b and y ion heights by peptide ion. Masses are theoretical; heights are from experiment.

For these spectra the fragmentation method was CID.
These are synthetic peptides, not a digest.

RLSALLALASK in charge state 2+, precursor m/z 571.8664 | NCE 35
Peak: 234.145 / 30.3 "y2"
Peak: 245.155 / 0.1 "y5^2"
Peak: 270.192 / 2.9 "b2"
Peak: 271.176 / 0.2 "b5^2"
Peak: 305.182 / 27.3 "y3"
Peak: 327.719 / 3.0 "b6^2"
Peak: 357.224 / 1.0 "b3"
Peak: 358.239 / 0.2 "y7^2"
Peak: 363.237 / 28.3 "b7^2"
Peak: 393.758 / 0.1 "y8^2"
Peak: 418.266 / 16.8 "y4"
Peak: 419.779 / 19.7 "b8^2"
Peak: 428.262 / 2.4 "b4"
Peak: 437.274 / 0.2 "y9^2"
Peak: 455.298 / 7.1 "b9^2"
Peak: 489.303 / 15.9 "y5"
Peak: 493.816 / 0.5 "y10^2"
Peak: 498.814 / 3.0 "b10^2"
Peak: 541.346 / 13.9 "b5"
Peak: 602.387 / 3.9 "y6"
Peak: 654.430 / 33.3 "b6"
Peak: 715.471 / 1.9 "y7"
Peak: 725.467 / 100.0 "b7"
Peak: 786.508 / 1.2 "y8"
Peak: 838.551 / 68.9 "b8"
Peak: 873.540 / 3.5 "y9"
Peak: 909.588 / 90.2 "b9"
Peak: 986.624 / 7.4 "y10"
Peak: 996.620 / 36.4 "b10"

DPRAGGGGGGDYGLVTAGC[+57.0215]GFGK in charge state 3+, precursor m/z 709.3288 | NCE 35
Peak: 204.134 / 2.0 "y2"
Peak: 213.087 / 0.3 "b2"
Peak: 306.148 / 0.3 "b7^2"
Peak: 351.203 / 3.6 "y3"
Peak: 363.170 / 1.2 "b9^2"
Peak: 399.184 / 1.9 "y8^2"
Peak: 408.224 / 4.6 "y4"
Peak: 440.225 / 1.7 "b4"
Peak: 448.718 / 6.6 "y9^2"
Peak: 449.194 / 6.6 "b11^2"
Peak: 497.247 / 0.1 "b5"
Peak: 505.260 / 1.3 "y10^2"
Peak: 530.726 / 5.5 "b12^2"
Peak: 533.771 / 2.3 "y11^2"
Peak: 554.268 / 1.7 "b6"
Peak: 559.237 / 5.5 "b13^2"
Peak: 568.255 / 9.8 "y5"
Peak: 611.290 / 3.2 "b7"
Peak: 615.779 / 44.8 "b14^2"
Peak: 625.276 / 48.3 "y6"
Peak: 665.313 / 100.0 "b15^2"
Peak: 668.311 / 3.8 "b8"
Peak: 696.313 / 21.4 "y7"
Peak: 715.837 / 1.0 "b16^2"
Peak: 725.333 / 1.1 "b9"
Peak: 729.838 / 2.4 "y15^2"
Peak: 751.355 / 49.3 "b17^2"
Peak: 758.348 / 1.3 "y16^2"
Peak: 779.866 / 12.9 "b18^2"
Peak: 782.354 / 5.0 "b10"
Peak: 786.859 / 2.9 "y17^2"
Peak: 797.361 / 40.9 "y8"
Peak: 815.370 / 3.9 "y18^2"
Peak: 859.881 / 7.5 "b19^2"
Peak: 879.399 / 3.4 "y20^2"
Peak: 888.392 / 13.0 "b20^2"
Peak: 896.429 / 21.1 "y9"
Peak: 897.381 / 11.1 "b11"
Peak: 957.450 / 0.5 "y21^2"
Peak: 961.926 / 59.3 "b21^2"
Peak: 990.437 / 17.0 "b22^2"
Peak: 1009.514 / 2.1 "y10"
Peak: 1060.444 / 1.9 "b12"
Peak: 1066.535 / 2.3 "y11"
Peak: 1117.466 / 3.2 "b13"
Peak: 1229.598 / 0.5 "y12"
Peak: 1230.550 / 2.6 "b14"
Peak: 1329.618 / 0.7 "b15"
Peak: 1344.625 / 0.1 "y13"

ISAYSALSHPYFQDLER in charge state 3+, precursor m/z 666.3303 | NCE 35
Peak: 201.123 / 2.2 "b2"
Peak: 209.126 / 0.6 "y3^2"
Peak: 272.160 / 1.1 "b3"
Peak: 304.162 / 0.3 "y2"
Peak: 330.669 / 0.1 "y5^2"
Peak: 404.203 / 0.1 "y6^2"
Peak: 417.246 / 1.8 "y3"
Peak: 435.224 / 1.7 "b4"
Peak: 465.738 / 0.3 "b9^2"
Peak: 485.735 / 0.2 "y7^2"
Peak: 522.256 / 0.6 "b5"
Peak: 532.273 / 0.6 "y4"
Peak: 534.261 / 2.9 "y8^2"
Peak: 595.796 / 0.6 "b11^2"
Peak: 602.791 / 3.0 "y9^2"
Peak: 646.307 / 4.5 "y10^2"
Peak: 660.331 / 0.4 "y5"
Peak: 669.330 / 0.1 "b12^2"
Peak: 702.849 / 8.9 "y11^2"
Peak: 706.377 / 1.0 "b7"
Peak: 733.359 / 0.3 "b13^2"
Peak: 738.367 / 14.2 "y12^2"
Peak: 781.884 / 16.7 "y13^2"
Peak: 790.873 / 0.6 "b14^2"
Peak: 793.409 / 0.5 "b8"
Peak: 807.400 / 0.6 "y6"
Peak: 847.415 / 0.2 "b15^2"
Peak: 863.415 / 38.9 "y14^2"
Peak: 898.934 / 100.0 "y15^2"
Peak: 930.468 / 1.2 "b9"
Peak: 942.450 / 51.5 "y16^2"
Peak: 970.463 / 0.3 "y7"
Peak: 1027.521 / 0.1 "b10"
Peak: 1067.516 / 2.6 "y8"
Peak: 1190.584 / 0.1 "b11"
Peak: 1204.575 / 0.4 "y9"
Peak: 1291.607 / 0.1 "y10"
Peak: 1337.652 / 0.1 "b12"
Peak: 1404.691 / 0.1 "y11"
Peak: 1465.711 / 0.1 "b13"
Peak: 1562.760 / 0.1 "y13"

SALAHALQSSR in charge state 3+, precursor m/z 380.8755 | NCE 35
Peak: 159.076 / 13.4 "b2"
Peak: 175.095 / 2.3 "y3^2"
Peak: 175.119 / 2.3 "y1"
Peak: 239.124 / 1.4 "y4^2"
Peak: 262.151 / 1.0 "y2"
Peak: 272.160 / 4.4 "b3"
Peak: 276.150 / 0.9 "b6^2"
Peak: 295.666 / 1.2 "y5^2"
Peak: 331.185 / 1.5 "y6^2"
Peak: 332.692 / 2.9 "b7^2"
Peak: 343.198 / 2.5 "b4"
Peak: 349.183 / 8.0 "y3"
Peak: 396.722 / 1.4 "b8^2"
Peak: 399.714 / 5.3 "y7^2"
Peak: 435.233 / 15.9 "y8^2"
Peak: 440.238 / 0.9 "b9^2"
Peak: 477.242 / 7.0 "y4"
Peak: 480.257 / 1.0 "b5"
Peak: 483.754 / 3.6 "b10^2"
Peak: 491.775 / 100.0 "y9^2"
Peak: 527.294 / 6.9 "y10^2"
Peak: 551.294 / 1.1 "b6"
Peak: 590.326 / 1.1 "y5"
Peak: 661.363 / 0.9 "y6"
Peak: 664.378 / 1.6 "b7"
Peak: 792.436 / 0.1 "b8"
Peak: 798.422 / 0.1 "y7"

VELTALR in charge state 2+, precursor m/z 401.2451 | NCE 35
Peak: 175.119 / 2.1 "y1"
Peak: 229.118 / 58.6 "b2"
Peak: 287.190 / 1.3 "y5^2"
Peak: 288.203 / 2.6 "y2"
Peak: 342.202 / 11.6 "b3"
Peak: 351.711 / 0.6 "y6^2"
Peak: 359.240 / 6.6 "y3"
Peak: 443.250 / 3.2 "b4"
Peak: 460.288 / 23.5 "y4"
Peak: 514.287 / 1.0 "b5"
Peak: 573.372 / 100.0 "y5"
Peak: 627.371 / 1.0 "b6"
Peak: 702.414 / 5.1 "y6"

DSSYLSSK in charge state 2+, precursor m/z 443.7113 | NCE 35
Peak: 147.113 / 5.6 "y1"
Peak: 203.066 / 30.1 "b2"
Peak: 234.145 / 10.8 "y2"
Peak: 290.098 / 4.3 "b3"
Peak: 299.166 / 2.1 "y5^2"
Peak: 321.177 / 38.7 "y3"
Peak: 386.198 / 8.4 "y7^2"
Peak: 453.162 / 2.6 "b4"
Peak: 566.246 / 13.4 "b5"
Peak: 597.324 / 40.9 "y5"
Peak: 653.278 / 4.3 "b6"
Peak: 684.356 / 100.0 "y6"
Peak: 740.310 / 5.9 "b7"
Peak: 771.388 / 1.4 "y7"